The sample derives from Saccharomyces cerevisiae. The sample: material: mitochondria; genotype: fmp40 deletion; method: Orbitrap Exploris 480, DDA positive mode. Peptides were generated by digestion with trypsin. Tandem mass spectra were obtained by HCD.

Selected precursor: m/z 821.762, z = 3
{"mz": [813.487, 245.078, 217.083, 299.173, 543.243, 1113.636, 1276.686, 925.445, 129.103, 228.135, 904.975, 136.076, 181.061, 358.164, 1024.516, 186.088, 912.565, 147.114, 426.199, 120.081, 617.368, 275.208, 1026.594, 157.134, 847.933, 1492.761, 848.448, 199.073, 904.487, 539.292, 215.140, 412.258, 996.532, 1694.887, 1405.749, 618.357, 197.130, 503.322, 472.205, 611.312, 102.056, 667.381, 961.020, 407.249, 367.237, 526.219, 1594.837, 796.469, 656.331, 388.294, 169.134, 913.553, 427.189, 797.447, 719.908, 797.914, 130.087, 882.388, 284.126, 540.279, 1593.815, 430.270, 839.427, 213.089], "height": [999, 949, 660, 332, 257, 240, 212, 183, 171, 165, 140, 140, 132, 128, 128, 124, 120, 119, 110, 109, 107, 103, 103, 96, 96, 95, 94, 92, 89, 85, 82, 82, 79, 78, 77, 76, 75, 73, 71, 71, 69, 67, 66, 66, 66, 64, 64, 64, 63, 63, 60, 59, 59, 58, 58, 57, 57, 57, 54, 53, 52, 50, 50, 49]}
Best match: DELNALLTTSEYSNVPVNDIKK, 99%
Chemical formula: C107H175N27O39
Bonds covered: 19 of 21
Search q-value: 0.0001
From protein: Small ribosomal subunit protein mS35 (RSM24, Q03976)
Location: 85-106
Taxon: Saccharomyces cerevisiae
Annotation:
102.056  imm. E
129.103  y1-18
130.087  y1-17
136.076  imm. Y
147.114  y1
169.134  int(VP-28)
186.088  int(NA)
197.130  int(VP)
215.140  int(LT)
217.083  a2
228.135  int(LN)
245.078  b2
275.208  y2
299.173  int(LNA)
358.164  b3
388.294  y3
407.249  y7^2
412.258  int(LNAL)
426.199  int(PVND)
472.205  b4
503.322  y4
526.219  b5-17
543.243  b5
617.368  y5
656.331  b6
667.381  int(PVNDIK)
796.469  y7-17
813.487  y7
839.427  y15-17^2
847.933  y15^2
904.487  y16^2
912.565  y8
961.020  y17^2
996.532  y18^2
1026.594  y9
1113.636  y10
1276.686  y11
1405.749  y12
1492.761  y13
1593.815  y14
1694.887  y15